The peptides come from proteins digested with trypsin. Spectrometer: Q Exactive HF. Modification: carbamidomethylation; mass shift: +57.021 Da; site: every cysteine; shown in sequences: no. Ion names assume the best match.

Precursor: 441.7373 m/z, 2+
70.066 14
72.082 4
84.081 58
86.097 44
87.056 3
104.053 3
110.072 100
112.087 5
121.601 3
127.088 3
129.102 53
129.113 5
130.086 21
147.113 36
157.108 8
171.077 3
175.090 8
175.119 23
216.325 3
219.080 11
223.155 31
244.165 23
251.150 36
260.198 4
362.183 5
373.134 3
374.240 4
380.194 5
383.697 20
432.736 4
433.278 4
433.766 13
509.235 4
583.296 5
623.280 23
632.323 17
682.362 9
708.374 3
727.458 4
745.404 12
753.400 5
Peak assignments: y1 (147.113); y2 (260.198); y3 (374.240); y5 (632.323); y6 (745.404); b2 (251.150); b3 (380.194); b4 (509.235); b5 (623.280); y1-H2O (129.102); y1-NH3 (130.086); b3-H2O (362.183); a2 (223.155); precursor-H2O++ (432.736); int EEN (373.134); imm. K-NH3 (84.081); imm. L/I (86.097); imm. N (87.056); imm. H (110.072)
Sequence: HLEENLK
Confidence: 0.99
PTMs: none
Formula: C38H63N11O13
Monoisotopic mass: 881.4607 Da
Precursor mass error: -0.7 ppm
Intensity explained: 72%
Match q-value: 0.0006